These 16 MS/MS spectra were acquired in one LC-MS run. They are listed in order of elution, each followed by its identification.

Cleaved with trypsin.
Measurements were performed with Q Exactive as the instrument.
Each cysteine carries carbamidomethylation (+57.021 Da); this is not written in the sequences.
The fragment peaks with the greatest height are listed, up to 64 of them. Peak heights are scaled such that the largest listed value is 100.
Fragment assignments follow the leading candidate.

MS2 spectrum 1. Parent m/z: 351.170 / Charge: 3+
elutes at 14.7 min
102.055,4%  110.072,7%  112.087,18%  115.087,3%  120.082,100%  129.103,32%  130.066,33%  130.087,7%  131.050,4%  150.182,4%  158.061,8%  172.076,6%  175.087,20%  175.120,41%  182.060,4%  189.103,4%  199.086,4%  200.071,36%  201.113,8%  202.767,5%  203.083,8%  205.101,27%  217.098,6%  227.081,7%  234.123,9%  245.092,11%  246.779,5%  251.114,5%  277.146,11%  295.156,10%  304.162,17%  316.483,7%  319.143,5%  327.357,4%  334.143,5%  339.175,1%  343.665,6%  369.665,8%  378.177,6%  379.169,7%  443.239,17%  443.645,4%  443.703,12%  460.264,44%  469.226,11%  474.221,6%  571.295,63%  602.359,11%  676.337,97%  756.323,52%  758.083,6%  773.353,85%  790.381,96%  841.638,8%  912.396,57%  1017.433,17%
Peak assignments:
175.120,y1 +R
304.162,y2 +E
460.264,y3 +R
295.156,y4 2+ +E
676.337,y5 +S
790.381,y6 +N
469.226,y7 2+ +F
443.239,y3-NH3
571.295,y4-H2O
773.353,y6-NH3
245.092,b2-NH3
234.123,a2
102.055,immonium E
112.087,immonium R-NH3
120.082,immonium F
Best match: NFNSERER - confident
Protein: Tetratricopeptide repeat protein (FUT82_16305, A0A0B7H1E2)

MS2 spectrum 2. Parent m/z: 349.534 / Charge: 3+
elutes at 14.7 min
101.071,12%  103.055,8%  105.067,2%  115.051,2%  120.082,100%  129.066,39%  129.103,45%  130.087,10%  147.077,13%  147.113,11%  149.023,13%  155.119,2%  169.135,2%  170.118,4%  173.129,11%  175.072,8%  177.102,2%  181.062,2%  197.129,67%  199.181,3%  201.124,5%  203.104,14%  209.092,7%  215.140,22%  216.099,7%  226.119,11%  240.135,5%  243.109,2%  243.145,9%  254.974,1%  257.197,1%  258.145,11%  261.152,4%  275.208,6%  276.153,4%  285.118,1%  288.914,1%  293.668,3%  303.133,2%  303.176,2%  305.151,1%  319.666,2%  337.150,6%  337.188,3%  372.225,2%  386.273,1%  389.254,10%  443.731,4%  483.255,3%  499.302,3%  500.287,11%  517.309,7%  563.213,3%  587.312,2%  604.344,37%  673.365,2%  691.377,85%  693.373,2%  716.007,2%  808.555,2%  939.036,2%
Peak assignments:
147.113,y1 +K
275.208,y2 +K
389.254,y3 +N
517.309,y4 +Q
604.344,y5 +S
691.377,y6 +S
129.103,y1-H2O
130.087,y1-NH3
257.197,y2-H2O
372.225,y3-NH3
499.302,y4-H2O
500.287,y4-NH3
587.312,y5-NH3
293.668,y5-H2O 2+
673.365,y6-H2O
337.188,y6-H2O 2+
215.140,a2
285.118,int. SSQ-H2O
303.133,int. SSQ
101.071,immonium Q
Best match: EIISSQNKK - confident

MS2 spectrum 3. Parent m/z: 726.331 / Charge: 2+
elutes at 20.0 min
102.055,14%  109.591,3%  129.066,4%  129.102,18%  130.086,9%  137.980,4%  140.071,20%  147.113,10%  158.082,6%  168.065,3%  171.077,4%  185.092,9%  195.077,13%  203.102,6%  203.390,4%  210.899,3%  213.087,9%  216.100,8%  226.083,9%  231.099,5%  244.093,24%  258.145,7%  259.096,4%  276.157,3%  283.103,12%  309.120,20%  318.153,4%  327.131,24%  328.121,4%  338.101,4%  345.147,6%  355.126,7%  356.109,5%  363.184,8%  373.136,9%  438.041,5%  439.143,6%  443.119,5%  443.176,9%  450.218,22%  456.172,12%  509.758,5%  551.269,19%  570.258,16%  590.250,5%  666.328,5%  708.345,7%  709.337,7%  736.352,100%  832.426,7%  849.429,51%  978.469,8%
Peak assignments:
147.113,y1 +K
276.157,y2 +E
363.184,y3 +S
450.218,y4 +S
551.269,y5 +T
736.352,y7 +GQ
849.429,y8 +I
978.469,y9 +E
231.099,b2 +ET
345.147,b3 +N
129.102,y1-H2O
130.086,y1-NH3
258.145,y2-H2O
213.087,b2-H2O
327.131,b3-H2O
456.172,b4-H2O
102.055,a1
203.102,a2
216.100,int. TN
226.083,int. NE-H2O
244.093,int. NE
355.126,int. NEE-H2O
373.136,int. NEE
Best match: ETNEEIGQTSSEK - confident
Protein: DNA gyrase subunit A (gyrA, A0A0B7GWI4)

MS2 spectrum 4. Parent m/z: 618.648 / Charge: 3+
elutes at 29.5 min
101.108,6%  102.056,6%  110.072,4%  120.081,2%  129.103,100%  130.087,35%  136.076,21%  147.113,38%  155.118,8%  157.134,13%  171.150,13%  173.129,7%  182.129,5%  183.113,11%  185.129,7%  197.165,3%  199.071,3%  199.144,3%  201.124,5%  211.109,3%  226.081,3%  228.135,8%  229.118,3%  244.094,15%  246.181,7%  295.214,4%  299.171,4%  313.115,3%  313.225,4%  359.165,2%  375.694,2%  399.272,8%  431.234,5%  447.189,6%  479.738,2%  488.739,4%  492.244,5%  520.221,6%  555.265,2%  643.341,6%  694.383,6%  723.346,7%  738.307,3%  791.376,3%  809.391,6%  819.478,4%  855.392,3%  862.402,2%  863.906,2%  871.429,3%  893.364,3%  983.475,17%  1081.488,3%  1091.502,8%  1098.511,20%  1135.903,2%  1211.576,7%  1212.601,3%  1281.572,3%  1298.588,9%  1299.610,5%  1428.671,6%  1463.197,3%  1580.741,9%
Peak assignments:
147.113,y1 +K
246.181,y2 +V
694.383,y5 +REY
983.475,y8 +SSD
492.244,y8 2+
1098.511,y9 +D
1211.576,y10 +L
313.225,b3 +KAL
643.341,b6 +NES
479.738,b9 2+ +LDS
723.346,b13 2+
129.103,y1-H2O
130.087,y1-NH3
1081.488,y9-NH3
1281.572,y11-NH3
182.129,b2-H2O
183.113,b2-NH3
295.214,b3-H2O
1299.610,b12-NH3
1428.671,b13-NH3
101.108,a1
157.134,int. AL-CO
173.129,int. SL-CO
185.129,int. AL
201.124,int. SL
226.081,int. NE-H2O
228.135,int. LN
229.118,int. LD
244.094,int. NE
299.171,int. ALN
359.165,int. SDR
102.056,immonium E
136.076,immonium Y
Best match: KALNESLDSSDREYVK - confident

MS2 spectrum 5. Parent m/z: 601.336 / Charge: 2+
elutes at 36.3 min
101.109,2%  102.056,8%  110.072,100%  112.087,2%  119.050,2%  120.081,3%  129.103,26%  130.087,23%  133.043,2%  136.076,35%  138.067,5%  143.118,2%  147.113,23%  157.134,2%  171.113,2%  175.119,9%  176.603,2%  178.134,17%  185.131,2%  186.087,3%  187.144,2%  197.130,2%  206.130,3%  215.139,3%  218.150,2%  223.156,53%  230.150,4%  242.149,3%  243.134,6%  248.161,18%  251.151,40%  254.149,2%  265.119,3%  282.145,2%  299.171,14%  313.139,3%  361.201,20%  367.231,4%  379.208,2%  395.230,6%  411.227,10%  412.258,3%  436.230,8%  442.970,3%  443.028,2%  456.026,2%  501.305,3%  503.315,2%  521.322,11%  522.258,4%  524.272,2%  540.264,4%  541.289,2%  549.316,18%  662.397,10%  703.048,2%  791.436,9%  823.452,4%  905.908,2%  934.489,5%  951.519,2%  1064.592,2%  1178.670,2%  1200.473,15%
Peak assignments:
147.113,y1 +K
248.161,y2 +T
411.227,y3 +Y
540.264,y4 +E
823.452,y7 +GII
951.519,y8 +Q
1064.592,y9 +L
251.151,b2 +HL
379.208,b3 +Q
436.230,b4 +G
549.316,b5 +I
662.397,b6 +I
791.436,b7 +E
129.103,y1-H2O
130.087,y1-NH3
230.150,y2-H2O
522.258,y4-H2O
934.489,y8-NH3
361.201,b3-H2O
223.156,a2
521.322,a5
143.118,int. GI-CO
171.113,int. GI
186.087,int. QG
215.139,int. IE-CO
242.149,int. LQ
243.134,int. IE
265.119,int. YT
299.171,int. LQG
412.258,int. LQGI
101.109,immonium K
102.056,immonium E
110.072,immonium H
136.076,immonium Y
Best match: HLQGIIEYTK - confident

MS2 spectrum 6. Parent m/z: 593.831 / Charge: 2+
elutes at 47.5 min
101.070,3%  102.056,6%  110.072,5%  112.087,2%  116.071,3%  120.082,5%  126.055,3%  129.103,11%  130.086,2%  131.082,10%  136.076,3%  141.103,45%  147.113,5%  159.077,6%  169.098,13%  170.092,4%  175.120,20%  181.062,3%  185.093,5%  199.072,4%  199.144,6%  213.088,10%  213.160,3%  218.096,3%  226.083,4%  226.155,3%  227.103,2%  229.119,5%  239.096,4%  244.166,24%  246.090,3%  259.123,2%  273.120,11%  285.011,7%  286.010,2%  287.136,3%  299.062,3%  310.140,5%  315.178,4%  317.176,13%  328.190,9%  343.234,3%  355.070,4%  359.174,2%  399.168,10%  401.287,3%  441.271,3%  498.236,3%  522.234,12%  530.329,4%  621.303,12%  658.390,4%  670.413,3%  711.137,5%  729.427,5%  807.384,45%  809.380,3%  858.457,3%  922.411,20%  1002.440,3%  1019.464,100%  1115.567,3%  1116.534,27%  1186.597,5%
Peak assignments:
147.113,y1 +K
244.166,y2 +P
343.234,y3 +V
670.413,y6 +VVE
159.077,b2 +SA
273.120,b3 +N
129.103,y1-H2O
130.086,y1-NH3
226.155,y2-H2O
131.082,a2
102.056,immonium E
Best match: SANMIVVEVPK - probable
Protein: Uncharacterized protein (FUT82_13820, A0A0B7GT47)
Further peaks fit a co-eluting peptide: APPDWVSMER, charge 2, m/z 594.28; its peaks: b2 169.098, y1 175.120, y4 522.234, y5 621.303, y6 807.384, y7 922.411, y8 1019.464

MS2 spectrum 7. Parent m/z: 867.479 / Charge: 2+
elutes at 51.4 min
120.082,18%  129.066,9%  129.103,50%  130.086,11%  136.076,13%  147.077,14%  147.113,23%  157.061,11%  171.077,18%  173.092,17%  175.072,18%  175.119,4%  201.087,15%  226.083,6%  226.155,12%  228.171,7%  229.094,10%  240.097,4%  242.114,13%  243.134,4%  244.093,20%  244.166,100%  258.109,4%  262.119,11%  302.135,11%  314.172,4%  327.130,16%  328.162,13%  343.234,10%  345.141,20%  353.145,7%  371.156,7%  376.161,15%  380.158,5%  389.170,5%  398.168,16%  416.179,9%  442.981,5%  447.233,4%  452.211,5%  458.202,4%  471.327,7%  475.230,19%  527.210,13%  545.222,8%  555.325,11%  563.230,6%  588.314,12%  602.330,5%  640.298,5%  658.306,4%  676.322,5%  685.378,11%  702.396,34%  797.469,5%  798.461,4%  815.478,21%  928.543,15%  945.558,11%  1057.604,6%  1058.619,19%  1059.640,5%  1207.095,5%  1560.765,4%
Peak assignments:
147.113,y1 +K
244.166,y2 +P
343.234,y3 +V
471.327,y4 +K
945.558,y8
175.072,b2 +SS
563.230,b6
676.322,b7 +L
129.103,y1-H2O
130.086,y1-NH3
226.155,y2-H2O
157.061,b2-H2O
244.093,b3-H2O
345.141,b4-H2O
416.179,b5-H2O
545.222,b6-H2O
658.306,b7-H2O
147.077,a2
173.092,int. TA
201.087,int. AE
228.171,int. VK
229.094,int. NN
243.134,int. EL
262.119,int. FN
302.135,int. TAE
314.172,int. AEL
328.162,int. NNV
376.161,int. FNN
389.170,int. STAE
475.230,int. FNNV
120.082,immonium F
Best match: SSSTAELIFNNVKVPK - confident
Protein: Cyclohex-1-ene-1-carbonyl-CoA dehydrogenase (FUT82_13575, A0A0B7GZ80)

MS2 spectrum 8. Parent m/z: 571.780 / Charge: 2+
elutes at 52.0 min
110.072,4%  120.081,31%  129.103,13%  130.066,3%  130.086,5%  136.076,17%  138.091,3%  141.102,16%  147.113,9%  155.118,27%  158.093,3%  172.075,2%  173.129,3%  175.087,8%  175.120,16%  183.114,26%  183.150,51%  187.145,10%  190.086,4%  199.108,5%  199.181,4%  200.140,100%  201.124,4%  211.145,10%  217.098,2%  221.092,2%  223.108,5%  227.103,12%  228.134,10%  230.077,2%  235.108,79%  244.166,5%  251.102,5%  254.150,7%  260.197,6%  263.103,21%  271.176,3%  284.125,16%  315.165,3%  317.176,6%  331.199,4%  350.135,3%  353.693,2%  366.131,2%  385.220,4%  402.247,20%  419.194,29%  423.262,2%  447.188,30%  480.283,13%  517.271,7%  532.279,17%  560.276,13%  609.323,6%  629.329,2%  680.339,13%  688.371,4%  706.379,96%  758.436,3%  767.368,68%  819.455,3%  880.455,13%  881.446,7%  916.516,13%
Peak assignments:
175.120,y1 +R
402.247,y3 +NI
517.271,y4 +D
680.339,y5 +Y
767.368,y6 +S
880.455,y7 +I
263.103,b2 +DF
158.093,y1-NH3
271.176,y2-NH3
385.220,y3-NH3
235.108,a2
366.131,int. SYD
120.081,immonium F
136.076,immonium Y
Best match: DFISYDNIR - confident
Further peaks fit a co-eluting peptide: NIPIPEGYLK, charge 2, m/z 572.33; its peaks: y1 147.113, b2 228.134, y2 260.197, y3 423.262, y4 480.283, y5 609.323, y6 706.379, y8 916.516

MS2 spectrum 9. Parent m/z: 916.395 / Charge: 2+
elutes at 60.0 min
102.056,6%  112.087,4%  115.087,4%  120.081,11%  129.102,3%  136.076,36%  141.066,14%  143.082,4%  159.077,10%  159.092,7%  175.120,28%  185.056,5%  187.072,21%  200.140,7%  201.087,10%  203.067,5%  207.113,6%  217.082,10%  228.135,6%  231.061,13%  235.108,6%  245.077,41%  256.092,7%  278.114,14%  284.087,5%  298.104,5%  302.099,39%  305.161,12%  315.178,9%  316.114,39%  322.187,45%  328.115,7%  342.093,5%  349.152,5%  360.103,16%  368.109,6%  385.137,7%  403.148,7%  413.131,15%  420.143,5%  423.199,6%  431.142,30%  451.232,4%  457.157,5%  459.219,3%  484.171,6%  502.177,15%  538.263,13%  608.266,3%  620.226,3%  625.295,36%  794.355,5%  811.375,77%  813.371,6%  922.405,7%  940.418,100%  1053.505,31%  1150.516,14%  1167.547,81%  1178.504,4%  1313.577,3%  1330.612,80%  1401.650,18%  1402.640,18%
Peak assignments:
175.120,y1 +R
322.187,y2 +F
451.232,y3 +E
538.263,y4 +S
625.295,y5 +S
811.375,y6 +W
940.418,y7 +E
1053.505,y8 +I
1167.547,y9 +N
1330.612,y10 +Y
1401.650,y11 +A
187.072,b2 +AD
302.099,b3 +D
431.142,b4 +E
502.177,b5 +A
305.161,y2-NH3
608.266,y5-NH3
794.355,y6-NH3
922.405,y7-H2O
1150.516,y9-NH3
1313.577,y10-NH3
284.087,b3-H2O
413.131,b4-H2O
484.171,b5-H2O
159.077,a2
403.148,a4
200.140,int. NI-CO
201.087,int. EA
203.067,int. DD-CO
207.113,int. AY-CO
217.082,int. SE
228.135,int. NI
231.061,int. DD
235.108,int. AY
245.077,int. DE
278.114,int. YN
298.104,int. DEA-H2O
316.114,int. DEA
342.093,int. DDE-H2O
349.152,int. AYN
360.103,int. DDE
102.056,immonium E
112.087,immonium R-NH3
120.081,immonium F
136.076,immonium Y
159.092,immonium W
Best match: ADDEAYNIEWSSEFR - confident

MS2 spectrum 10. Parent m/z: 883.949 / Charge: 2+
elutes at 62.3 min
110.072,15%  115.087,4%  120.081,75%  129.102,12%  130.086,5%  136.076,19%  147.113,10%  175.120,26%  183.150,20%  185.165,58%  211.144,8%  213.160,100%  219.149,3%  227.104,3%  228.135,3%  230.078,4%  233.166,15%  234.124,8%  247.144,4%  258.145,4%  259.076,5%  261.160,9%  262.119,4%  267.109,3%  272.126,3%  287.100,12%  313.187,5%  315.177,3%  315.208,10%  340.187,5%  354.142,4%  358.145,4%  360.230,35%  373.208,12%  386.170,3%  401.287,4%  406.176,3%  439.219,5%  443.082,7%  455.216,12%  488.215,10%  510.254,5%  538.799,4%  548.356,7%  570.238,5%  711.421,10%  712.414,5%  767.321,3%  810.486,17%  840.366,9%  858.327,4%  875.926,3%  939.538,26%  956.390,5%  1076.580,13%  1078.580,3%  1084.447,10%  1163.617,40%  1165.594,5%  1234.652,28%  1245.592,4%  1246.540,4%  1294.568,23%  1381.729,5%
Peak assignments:
175.120,y1 +R
401.287,y3 +LL
548.356,y4 +F
711.421,y5 +Y
810.486,y6 +V
939.538,y7 +E
1076.580,y8 +H
538.799,y8 2+
1163.617,y9 +S
1234.652,y10 +A
1381.729,y11 +F
272.126,b3 +VGD
386.170,b4 +N
406.176,b8-NH3 2+
129.102,a2
287.100,int. GDN
354.142,int. SHE
110.072,immonium H
120.081,immonium F
136.076,immonium Y
Best match: VGDNFASHEVYFLLR - confident

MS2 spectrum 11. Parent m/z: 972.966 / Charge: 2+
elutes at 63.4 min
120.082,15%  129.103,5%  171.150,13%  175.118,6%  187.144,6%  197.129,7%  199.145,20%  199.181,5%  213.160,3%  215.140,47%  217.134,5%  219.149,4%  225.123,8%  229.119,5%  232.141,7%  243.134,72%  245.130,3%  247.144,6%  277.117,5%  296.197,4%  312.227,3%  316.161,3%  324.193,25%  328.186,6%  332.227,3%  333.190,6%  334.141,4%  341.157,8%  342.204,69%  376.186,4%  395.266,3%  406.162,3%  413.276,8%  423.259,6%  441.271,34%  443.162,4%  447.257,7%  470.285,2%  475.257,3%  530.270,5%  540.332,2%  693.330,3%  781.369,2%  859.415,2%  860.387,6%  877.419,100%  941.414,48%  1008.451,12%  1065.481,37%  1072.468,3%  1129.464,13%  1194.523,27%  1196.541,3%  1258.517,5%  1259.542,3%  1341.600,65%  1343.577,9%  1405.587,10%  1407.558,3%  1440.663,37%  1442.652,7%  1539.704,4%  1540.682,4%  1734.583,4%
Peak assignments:
175.118,y1 +R
232.141,y2 +G
333.190,y3 +T
941.414,y9
1072.468,y10 +M
1129.464,y11 +G
1258.517,y12 +E
1405.587,y13 +F
243.134,b2 +EI
342.204,b3 +V
441.271,b4 +V
540.332,b5 +V
316.161,y3-NH3
530.270,y6-CH4SO
693.330,y7-CH4SO
877.419,y9-CH4SO
1008.451,y10-CH4SO
1065.481,y11-CH4SO
1194.523,y12-CH4SO
1440.663,y14-CH4SO
225.123,b2-H2O
324.193,b3-H2O
423.259,b4-H2O
215.140,a2
413.276,a4
171.150,int. VV-CO
199.145,int. VV
213.160,int. IV
219.149,int. VF-CO
247.144,int. VF
277.117,int. FE
312.227,int. IVV
334.141,int. FEG
376.186,int. VFE
475.257,int. VVFE
120.082,immonium F
Best match: EIVVVFEGMPSYGGM[Oxidation]TGR - confident
Protein: Tyrosine phenol-lyase (tpl, A0A0B7GY79)

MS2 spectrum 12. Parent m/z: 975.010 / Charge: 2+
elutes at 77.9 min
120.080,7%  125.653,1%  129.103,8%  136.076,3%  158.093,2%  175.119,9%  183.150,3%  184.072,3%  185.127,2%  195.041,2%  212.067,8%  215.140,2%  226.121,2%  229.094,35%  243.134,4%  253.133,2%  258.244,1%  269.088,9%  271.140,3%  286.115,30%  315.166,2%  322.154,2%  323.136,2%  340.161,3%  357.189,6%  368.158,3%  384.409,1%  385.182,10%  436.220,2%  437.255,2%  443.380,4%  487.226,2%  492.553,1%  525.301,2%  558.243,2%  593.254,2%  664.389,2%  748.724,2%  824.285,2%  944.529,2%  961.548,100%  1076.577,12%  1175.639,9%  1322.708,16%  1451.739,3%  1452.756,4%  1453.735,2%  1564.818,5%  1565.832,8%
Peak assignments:
175.119,y1 +R
437.255,y3 +VY
664.389,y5 +NL
961.548,y8 +PIS
1076.577,y9 +D
1175.639,y10 +V
1322.708,y11 +F
1451.739,y12 +E
1564.818,y13 +L
229.094,b2 +NN
286.115,b3 +G
385.182,b4 +V
158.093,y1-NH3
944.529,y8-NH3
212.067,b2-NH3
269.088,b3-NH3
368.158,b4-NH3
357.189,a4
215.140,int. LE-CO
243.134,int. LE
271.140,int. NGV
315.166,int. ISN
525.301,int. PISNL
120.080,immonium F
136.076,immonium Y
1565.832,y13 M+1
Best match: NNGVLEFVDPISNLVYR - confident

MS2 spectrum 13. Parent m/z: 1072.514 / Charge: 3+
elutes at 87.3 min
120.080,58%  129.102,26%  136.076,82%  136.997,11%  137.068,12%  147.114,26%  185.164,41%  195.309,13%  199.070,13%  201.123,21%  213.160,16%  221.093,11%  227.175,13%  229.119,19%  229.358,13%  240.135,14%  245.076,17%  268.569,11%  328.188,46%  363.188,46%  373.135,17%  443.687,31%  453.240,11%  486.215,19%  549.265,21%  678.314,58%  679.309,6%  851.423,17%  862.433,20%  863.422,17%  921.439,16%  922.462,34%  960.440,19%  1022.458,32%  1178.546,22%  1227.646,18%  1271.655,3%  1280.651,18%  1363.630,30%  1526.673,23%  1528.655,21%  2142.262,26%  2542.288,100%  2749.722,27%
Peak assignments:
147.114,y1 +K
363.188,y3 +SE
549.265,y4 +W
678.314,y5 +E
862.433,y7 +AI
1022.458,y8 +C
1178.546,y10 +GV
1363.630,y12 +GQ
1526.673,y13 +Y
229.119,b2 +LD
129.102,y1-H2O
960.440,b9-H2O
201.123,a2
221.093,int. YG
227.175,int. LL
245.076,int. ED
373.135,int. GAED
120.080,immonium F
136.076,immonium Y
Best match: LDSTEDFIGIGAEDLLYGQGVCAIEWSEK - probable
Protein: tRNA threonylcarbamoyladenosine biosynthesis protein TsaE (tsaE, A0A0B7GSJ9)

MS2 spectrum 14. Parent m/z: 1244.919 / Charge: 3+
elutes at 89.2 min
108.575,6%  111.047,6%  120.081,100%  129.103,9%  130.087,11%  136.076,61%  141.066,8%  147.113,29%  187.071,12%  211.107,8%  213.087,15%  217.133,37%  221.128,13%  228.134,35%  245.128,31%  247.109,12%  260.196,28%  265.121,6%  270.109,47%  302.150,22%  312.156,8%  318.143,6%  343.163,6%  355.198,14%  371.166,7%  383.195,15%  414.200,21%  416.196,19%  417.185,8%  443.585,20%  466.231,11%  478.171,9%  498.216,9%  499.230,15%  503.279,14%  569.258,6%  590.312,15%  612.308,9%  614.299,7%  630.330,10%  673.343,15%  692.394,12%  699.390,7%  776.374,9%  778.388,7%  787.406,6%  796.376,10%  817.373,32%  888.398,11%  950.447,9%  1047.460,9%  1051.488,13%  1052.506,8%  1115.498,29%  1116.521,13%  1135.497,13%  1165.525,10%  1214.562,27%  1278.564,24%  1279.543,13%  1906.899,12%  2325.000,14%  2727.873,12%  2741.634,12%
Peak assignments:
147.113,y1 +K
260.196,y2 +I
503.279,y5 +GAD
590.312,y6 +S
1115.498,y10
1278.564,y11 +Y
187.071,b2 +AD
414.200,b4 +IN
796.376,b8
129.103,y1-H2O
130.087,y1-NH3
1214.562,y11-CH4SO
270.109,int. PGD
302.150,int. PFG
343.163,int. DIN
383.195,int. PGDI
120.081,immonium F
136.076,immonium Y
Best match: ADINPGDITFADAYTFLPFGNTLYTYNM[Oxidation]SGADIK - probable
Protein: NAD nucleotidase (nadN, A0AAE6ISJ6)

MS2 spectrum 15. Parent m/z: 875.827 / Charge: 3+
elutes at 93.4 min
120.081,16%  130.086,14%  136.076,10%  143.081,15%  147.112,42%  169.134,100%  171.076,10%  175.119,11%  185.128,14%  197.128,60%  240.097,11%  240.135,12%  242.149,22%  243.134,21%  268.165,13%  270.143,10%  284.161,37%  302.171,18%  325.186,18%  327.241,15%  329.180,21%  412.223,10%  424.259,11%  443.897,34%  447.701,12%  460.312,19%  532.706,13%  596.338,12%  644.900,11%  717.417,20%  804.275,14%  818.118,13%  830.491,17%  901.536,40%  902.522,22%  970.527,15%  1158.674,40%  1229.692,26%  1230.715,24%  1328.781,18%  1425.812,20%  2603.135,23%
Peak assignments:
147.112,y1 +K
460.312,y4 +SLI
717.417,y6 +EQ
830.491,y7 +L
901.536,y8 +A
1158.674,y11 +GSI
1229.692,y12 +A
1328.781,y13 +V
1425.812,y14 +P
302.171,b3 +STL
130.086,y1-NH3
171.076,b2-H2O
284.161,b3-H2O
242.149,int. LAG
268.165,int. PVA
325.186,int. PVAG
329.180,int. QSL
Best match: STLAACLAGLIEPVAGSIALEQSLIK - probable

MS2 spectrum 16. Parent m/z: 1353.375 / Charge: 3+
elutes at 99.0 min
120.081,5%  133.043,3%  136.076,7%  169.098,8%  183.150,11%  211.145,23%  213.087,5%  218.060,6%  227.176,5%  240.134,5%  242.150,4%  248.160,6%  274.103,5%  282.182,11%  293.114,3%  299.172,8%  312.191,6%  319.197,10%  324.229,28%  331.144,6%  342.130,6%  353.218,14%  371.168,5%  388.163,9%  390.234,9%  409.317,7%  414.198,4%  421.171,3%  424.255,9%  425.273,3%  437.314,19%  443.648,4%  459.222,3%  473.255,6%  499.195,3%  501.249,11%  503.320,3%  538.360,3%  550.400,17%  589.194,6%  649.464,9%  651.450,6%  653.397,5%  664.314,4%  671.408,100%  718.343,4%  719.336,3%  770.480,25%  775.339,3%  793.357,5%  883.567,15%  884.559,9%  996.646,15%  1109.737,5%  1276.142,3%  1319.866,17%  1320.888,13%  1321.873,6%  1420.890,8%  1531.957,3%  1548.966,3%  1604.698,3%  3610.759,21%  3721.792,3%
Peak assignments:
248.160,y2 +TK
319.197,y3 +A
390.234,y4 +A
503.320,y5 +L
671.408,y7 +PA
770.480,y8 +V
883.567,y9 +L
996.646,y10 +I
1109.737,y11 +L
1319.866,y13 +PL
1548.966,y15 +QT
218.060,b2 +GC
331.144,b3 +L
388.163,b4 +G
501.249,b5 +I
664.314,b6 +Y
793.357,b7 +E
653.397,y7-H2O
1531.957,y15-NH3
775.339,b7-H2O
473.255,a5
169.098,int. PA
183.150,int. PL-CO
211.145,int. PL
213.087,int. PD
227.176,int. LL
242.150,int. IQ
274.103,int. SAD
282.182,int. PAL
293.114,int. YE
299.172,int. INA
312.191,int. TPL
324.229,int. PLL
342.130,int. EPD
353.218,int. PALA
414.198,int. ADIN
421.171,int. FSAD
424.255,int. PALAA
425.273,int. TPLL
437.314,int. PLLI
550.400,int. PLLIL
589.194,int. PDESC
649.464,int. PLLILV
120.081,immonium F
133.043,immonium C(cam)
136.076,immonium Y
Best match: GCLGIYEPDESCPSLFSADINAIQTPLLILVPALAATK - probable
Protein: 5-formyltetrahydrofolate cyclo-ligase (FUT82_08360, A0A0B7GVG8)